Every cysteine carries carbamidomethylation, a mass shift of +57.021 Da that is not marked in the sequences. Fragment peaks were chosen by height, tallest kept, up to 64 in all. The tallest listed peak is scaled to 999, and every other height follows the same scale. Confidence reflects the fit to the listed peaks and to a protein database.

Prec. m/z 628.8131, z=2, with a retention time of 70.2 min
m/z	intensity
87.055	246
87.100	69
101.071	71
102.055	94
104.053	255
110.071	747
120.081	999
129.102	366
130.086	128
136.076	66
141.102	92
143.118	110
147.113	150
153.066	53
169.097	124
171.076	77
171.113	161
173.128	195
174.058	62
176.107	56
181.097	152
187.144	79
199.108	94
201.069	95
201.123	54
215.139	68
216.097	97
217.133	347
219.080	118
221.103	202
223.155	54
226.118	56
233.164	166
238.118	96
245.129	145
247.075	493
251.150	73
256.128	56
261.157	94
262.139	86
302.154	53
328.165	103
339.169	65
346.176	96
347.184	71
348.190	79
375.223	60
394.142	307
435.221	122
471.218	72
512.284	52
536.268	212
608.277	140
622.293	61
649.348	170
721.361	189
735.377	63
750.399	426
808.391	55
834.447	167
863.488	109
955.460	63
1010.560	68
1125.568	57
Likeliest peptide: MDFITITSSNK (0.99)
PTMs: none; Explained intensity: 51%; From protein: Polyribonucleotide nucleotidyltransferase (pnp, A0AAE7P5S8); Protein positions: 1-11; Stretches of unproven order: none
Ion assignments: Imm-N (87.055), Imm-M (104.053), Imm-F (120.081), y1-H2O (129.102), y1-NH3 (130.086), y1 (147.113), internal-IT-CO (187.144), internal-IT (215.139), a2 (219.080), b2 (247.075), y2 (261.157), y3 (348.190), b3 (394.142), y4 (435.221), y5 (536.268), b5 (608.277), y6 (649.348), b6 (721.361), y7 (750.399), y8 (863.488), y9 (1010.560), y10 (1125.568)

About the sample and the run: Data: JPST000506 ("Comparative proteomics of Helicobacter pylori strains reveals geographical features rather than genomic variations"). The sample: organism: Helicobacter pylori. The sample was digested using trypsin.